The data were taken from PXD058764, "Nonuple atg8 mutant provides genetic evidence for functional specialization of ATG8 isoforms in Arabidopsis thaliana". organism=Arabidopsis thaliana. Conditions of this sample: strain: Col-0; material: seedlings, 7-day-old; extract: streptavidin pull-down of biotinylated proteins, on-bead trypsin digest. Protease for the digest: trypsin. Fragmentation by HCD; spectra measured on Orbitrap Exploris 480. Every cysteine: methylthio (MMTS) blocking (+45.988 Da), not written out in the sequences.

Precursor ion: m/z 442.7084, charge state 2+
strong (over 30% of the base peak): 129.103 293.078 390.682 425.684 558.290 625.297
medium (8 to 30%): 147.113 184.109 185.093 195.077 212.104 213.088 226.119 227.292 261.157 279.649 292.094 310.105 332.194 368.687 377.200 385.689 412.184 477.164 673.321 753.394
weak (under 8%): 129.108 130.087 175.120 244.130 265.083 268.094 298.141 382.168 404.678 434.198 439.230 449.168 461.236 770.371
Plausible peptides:
#1 NPDPEANK, probability 0.99
Modified residues: none; Elemental formula: C36H57N11O15; Error: -1.5 ppm; Share of listed intensity explained: 53%
What each peak is: [(129.103, "y1-H2O"), (558.290, "y5"), (385.689, "y7++"), (332.194, "y3"), (195.077, "b2-NH3"), (261.157, "y2"), (212.104, "b2"), (147.113, "y1"), (310.105, "b3-NH3"), (673.321, "y6"), (184.109, "a2"), (279.649, "y5++"), (412.184, "int PEAN"), (130.087, "y1-NH3"), (461.236, "y4"), (298.141, "int PEA"), (770.371, "y7"), (434.198, "precursor-NH3++"), (244.130, "y2-NH3")]